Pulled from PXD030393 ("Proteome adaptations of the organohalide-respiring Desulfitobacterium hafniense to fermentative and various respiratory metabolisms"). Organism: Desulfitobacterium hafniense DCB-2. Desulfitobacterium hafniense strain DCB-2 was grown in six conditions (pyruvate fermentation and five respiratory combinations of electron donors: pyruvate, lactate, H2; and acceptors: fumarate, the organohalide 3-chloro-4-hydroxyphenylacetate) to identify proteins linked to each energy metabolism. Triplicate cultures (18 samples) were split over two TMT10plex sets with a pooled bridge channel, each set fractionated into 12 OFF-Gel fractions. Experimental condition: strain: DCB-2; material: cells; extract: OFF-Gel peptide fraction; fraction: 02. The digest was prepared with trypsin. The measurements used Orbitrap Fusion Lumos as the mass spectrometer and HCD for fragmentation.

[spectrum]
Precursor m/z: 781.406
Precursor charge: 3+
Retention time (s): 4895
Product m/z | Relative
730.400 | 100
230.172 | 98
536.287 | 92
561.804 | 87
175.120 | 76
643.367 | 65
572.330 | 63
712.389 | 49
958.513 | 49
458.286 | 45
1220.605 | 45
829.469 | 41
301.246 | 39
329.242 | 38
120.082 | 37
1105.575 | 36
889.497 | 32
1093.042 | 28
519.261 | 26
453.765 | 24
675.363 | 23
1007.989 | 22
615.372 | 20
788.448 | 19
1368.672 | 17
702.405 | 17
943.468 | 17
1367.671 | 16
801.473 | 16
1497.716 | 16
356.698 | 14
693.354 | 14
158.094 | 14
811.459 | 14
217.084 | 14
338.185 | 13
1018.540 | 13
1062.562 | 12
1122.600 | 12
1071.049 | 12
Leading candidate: (+229.16)-VENASVEFDSETLRPTYR
Posterior probability: 99%
Also possible: none
Mods: a TMT 6/10/11-plex tag on the N-terminus
Explained intensity: 90%
Backbone bonds with an ion: 13 of 17
Organism: Desulfitobacterium hafniense
Measured neutral mass: 2341.196 Da
Order not shown by the fragments: S10-E11, T12-R14, P15-T16
Fragment annotation:
- Imm-F, 120.08
- y1-NH3, 158.09
- y1, 175.12
- int SE, 217.08
- tag ion, 230.17
- a1, 301.25
- b1, 329.24
- y2, 338.19
- y7^2, 453.77
- b2, 458.29
- y4-NH3, 519.26
- y4, 536.29
- y9^2, 561.80
- b3, 572.33
- a4, 615.37
- b4, 643.37
- y5-NH3, 675.36
- a5, 702.41
- b5-H2O, 712.39
- b5, 730.40
- y6-NH3, 788.45
- a6, 801.47
- b6-H2O, 811.46
- b6, 829.47
- y7-NH3, 889.50
- b7, 958.51
- y8-NH3, 1018.54
- b8, 1105.58
- y9, 1122.60
- b9, 1220.61
- y11-NH3, 1367.67
- y11-NH3 M+1, 1368.67